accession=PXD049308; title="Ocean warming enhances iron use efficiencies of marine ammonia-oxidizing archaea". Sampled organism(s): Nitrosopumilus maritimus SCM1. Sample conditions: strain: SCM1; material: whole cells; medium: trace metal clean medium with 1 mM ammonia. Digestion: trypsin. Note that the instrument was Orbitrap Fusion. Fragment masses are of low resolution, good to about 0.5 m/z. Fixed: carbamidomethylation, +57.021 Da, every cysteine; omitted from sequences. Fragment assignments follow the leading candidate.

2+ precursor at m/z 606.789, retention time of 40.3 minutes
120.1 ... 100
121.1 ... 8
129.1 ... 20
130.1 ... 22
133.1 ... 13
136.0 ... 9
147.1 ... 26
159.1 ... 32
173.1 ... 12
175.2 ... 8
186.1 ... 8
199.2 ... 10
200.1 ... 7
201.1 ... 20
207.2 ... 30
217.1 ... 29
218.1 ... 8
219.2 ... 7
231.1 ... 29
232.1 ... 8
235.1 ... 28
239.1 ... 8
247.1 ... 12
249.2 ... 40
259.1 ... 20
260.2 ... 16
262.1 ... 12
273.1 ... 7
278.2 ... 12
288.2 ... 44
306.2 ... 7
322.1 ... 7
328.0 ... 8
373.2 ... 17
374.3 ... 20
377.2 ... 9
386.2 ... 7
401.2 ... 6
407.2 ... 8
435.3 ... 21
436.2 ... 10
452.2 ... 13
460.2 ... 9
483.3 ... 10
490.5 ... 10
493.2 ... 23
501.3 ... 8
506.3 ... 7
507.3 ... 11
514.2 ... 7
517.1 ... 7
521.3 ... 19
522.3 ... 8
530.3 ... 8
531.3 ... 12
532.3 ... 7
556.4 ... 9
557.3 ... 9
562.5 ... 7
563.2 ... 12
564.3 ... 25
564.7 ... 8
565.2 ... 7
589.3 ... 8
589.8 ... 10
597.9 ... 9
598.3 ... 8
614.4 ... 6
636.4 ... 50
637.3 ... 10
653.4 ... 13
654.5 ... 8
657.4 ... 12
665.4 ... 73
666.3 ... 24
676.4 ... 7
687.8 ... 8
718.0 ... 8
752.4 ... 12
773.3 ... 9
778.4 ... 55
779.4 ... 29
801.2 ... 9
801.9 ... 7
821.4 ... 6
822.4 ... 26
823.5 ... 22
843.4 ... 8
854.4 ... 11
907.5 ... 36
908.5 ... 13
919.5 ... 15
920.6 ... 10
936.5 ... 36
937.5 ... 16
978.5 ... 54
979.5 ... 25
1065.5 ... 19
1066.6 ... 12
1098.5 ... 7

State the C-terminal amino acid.
Lysine, written K.

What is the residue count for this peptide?
Peptide length = 9 residues.

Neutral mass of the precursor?
1211.563 Da, where the mass equals 2 times (m/z − 1.00728).

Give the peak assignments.
y1 = 147.1; y3 = 374.3; y4 = 521.3; y5 = 636.4; y6 = 822.4; y7 = 936.5; y1-H2O = 129.1; y1-NH3 = 130.1; y7-NH3 = 919.5; b2-H2O = 259.1; b3-H2O = 373.2; b6-H2O = 821.4; a2 = 249.2; precursor-H2O²⁺ = 597.9; F immonium = 120.1; W immonium = 159.1; y4 isotope = 522.3; y5 isotope = 637.3; y7-NH3 isotope = 920.6; y7 isotope = 937.5

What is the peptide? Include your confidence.
EFNWDFNIK [confident]

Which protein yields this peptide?
Oxidoreductase domain protein (Nmar_0136, A9A1R5), residues 256 to 264.

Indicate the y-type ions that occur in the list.
y1, y3, y4, y5, y6 and y7.